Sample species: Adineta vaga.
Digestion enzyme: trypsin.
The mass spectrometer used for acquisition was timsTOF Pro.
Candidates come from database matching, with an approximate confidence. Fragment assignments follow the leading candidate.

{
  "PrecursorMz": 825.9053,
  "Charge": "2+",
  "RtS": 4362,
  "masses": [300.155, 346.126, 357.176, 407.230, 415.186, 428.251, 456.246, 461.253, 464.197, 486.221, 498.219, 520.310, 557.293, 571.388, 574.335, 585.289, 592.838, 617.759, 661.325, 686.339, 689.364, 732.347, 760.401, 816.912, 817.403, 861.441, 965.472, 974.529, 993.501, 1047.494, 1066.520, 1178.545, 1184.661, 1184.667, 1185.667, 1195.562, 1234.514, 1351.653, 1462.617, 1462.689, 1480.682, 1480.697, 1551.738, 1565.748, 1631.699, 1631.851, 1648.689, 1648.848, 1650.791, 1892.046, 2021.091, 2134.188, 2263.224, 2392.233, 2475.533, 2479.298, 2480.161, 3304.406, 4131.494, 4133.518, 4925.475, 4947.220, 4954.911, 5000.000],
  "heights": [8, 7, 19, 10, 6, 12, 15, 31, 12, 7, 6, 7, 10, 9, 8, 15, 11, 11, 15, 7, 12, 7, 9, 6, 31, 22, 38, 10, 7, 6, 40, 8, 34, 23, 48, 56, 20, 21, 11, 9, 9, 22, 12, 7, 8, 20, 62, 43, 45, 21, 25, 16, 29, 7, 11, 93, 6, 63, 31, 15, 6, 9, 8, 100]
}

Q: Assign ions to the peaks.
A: 461.253 (y3 +WQK), 574.335 (y4 +I), 689.364 (y5 +D), 965.472 (y7 +FE), 1066.520 (y8 +T), 1195.562 (y9 +E), 1351.653 (y11 +GV), 1480.697 (y12 +E), 1551.738 (y13 +A), 300.155 (b3 +VAE), 357.176 (b4 +G), 456.246 (b5 +V), 585.289 (b6 +E), 686.339 (b7 +T), 1178.545 (y9-NH3), 1462.689 (y12-H2O), 428.251 (a5), 557.293 (a6), 415.186 (internal EGVE)

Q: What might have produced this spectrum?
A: VAEGVETFEDIWQK, probability 99%

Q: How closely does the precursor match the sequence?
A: That is an error of +1.4 ppm, since the calculated m/z is 825.9041.

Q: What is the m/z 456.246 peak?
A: m/z 456.246 is identified as b5, representing the first 5 residues (VAEGV), charge 1+.

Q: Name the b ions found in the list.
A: b3, b4, b5, b6 and b7.